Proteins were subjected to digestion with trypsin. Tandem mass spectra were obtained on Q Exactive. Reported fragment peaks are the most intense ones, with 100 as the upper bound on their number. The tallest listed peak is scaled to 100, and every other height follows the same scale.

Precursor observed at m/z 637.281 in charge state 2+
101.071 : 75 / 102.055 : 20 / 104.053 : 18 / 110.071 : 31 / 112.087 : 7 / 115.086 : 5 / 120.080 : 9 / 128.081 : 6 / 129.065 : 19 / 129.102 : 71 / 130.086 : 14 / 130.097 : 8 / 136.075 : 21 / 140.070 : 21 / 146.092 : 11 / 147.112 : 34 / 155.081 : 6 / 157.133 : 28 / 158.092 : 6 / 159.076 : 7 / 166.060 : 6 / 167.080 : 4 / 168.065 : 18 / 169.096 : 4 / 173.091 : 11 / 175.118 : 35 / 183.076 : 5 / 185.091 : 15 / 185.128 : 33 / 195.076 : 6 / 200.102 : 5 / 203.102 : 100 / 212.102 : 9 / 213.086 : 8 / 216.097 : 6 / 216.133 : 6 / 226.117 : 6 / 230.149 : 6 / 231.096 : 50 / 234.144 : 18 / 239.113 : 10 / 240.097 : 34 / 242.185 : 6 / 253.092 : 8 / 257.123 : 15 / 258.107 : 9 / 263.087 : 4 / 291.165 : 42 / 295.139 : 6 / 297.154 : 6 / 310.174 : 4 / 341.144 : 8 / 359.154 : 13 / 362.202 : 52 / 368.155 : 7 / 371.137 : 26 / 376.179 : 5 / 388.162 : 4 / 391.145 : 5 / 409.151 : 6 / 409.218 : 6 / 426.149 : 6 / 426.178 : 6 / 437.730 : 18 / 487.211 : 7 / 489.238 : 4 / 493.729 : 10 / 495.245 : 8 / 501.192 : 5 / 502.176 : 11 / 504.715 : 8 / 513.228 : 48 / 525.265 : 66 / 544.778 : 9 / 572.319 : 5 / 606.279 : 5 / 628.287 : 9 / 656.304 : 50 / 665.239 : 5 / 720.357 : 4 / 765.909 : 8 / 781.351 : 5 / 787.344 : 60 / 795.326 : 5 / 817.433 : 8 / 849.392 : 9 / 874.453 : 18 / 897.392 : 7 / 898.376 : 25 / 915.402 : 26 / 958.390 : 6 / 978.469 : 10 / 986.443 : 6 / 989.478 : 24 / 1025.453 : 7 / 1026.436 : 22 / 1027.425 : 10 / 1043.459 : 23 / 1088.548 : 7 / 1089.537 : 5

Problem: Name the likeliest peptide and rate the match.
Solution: TEQQMMYAGSK (secure)

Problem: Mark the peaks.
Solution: y(1) +K at 147.112 | y(2) +S at 234.144 | y(3) +G at 291.165 | y(4) +A at 362.202 | y(5) +Y at 525.265 | y(6) +M at 656.304 | y(7) +M at 787.344 | y(8) +Q at 915.402 | y(9) +Q at 1043.459 | b(2) +TE at 231.096 | b(3) +Q at 359.154 | b(4) +Q at 487.211 | y(1)-18 at 129.102 | y(1)-17 at 130.086 | y(2)-18 at 216.133 | y(8)-18 at 897.392 | y(8)-17 at 898.376 | y(9)-18 at 1025.453 | y(9)-17 at 1026.436 | y(9)-18^2+ at 513.228 | b(2)-18 at 213.086 | b(3)-18 at 341.144 | a(2) at 203.102 | int AG at 129.065 | int AGS at 216.097 | int EQ-18 at 240.097 | int QQ at 257.123 | int EQ at 258.107 | int MM at 263.087 | int QQM at 388.162 | int QMM at 391.145 | int MMY at 426.149 | imm. Q at 101.071 | imm. E at 102.055 | imm. M at 104.053 | imm. Y at 136.075